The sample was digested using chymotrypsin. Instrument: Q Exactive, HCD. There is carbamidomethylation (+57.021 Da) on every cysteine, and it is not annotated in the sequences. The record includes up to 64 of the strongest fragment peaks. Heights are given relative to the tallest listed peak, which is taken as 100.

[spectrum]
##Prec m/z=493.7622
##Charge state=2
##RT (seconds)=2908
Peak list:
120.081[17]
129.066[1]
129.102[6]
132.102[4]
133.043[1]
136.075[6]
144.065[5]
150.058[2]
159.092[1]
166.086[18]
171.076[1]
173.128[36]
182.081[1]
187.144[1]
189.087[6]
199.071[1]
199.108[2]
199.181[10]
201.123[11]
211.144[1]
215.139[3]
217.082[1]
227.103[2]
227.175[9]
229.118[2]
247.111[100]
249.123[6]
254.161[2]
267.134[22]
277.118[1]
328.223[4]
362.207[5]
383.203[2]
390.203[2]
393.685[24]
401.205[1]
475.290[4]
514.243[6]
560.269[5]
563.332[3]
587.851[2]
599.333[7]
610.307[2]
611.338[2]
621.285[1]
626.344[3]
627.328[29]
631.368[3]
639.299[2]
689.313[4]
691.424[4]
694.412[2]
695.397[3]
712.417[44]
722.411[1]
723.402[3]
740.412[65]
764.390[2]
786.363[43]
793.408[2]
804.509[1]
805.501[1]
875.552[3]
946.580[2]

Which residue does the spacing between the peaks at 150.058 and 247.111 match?
The residue mass of proline (P) is 97.053, which matches the gap of 97.053.

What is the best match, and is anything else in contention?
RPEMLLPM (prob. 0.99)

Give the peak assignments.
150.058 y1+
247.111 y2+
254.161 b2+
383.203 b3+
514.243 b4+
627.328 b5+
740.412 b6+
610.307 b5-NH3+
599.333 a5+
712.417 a6+

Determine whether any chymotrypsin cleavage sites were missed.
Missed cleavages: 1; C-terminal to L5.

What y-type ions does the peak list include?
y1 and y2.

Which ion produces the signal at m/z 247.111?
Ion y2+ is the peak at m/z 247.111: the last 2 residues (PM), charge 1+.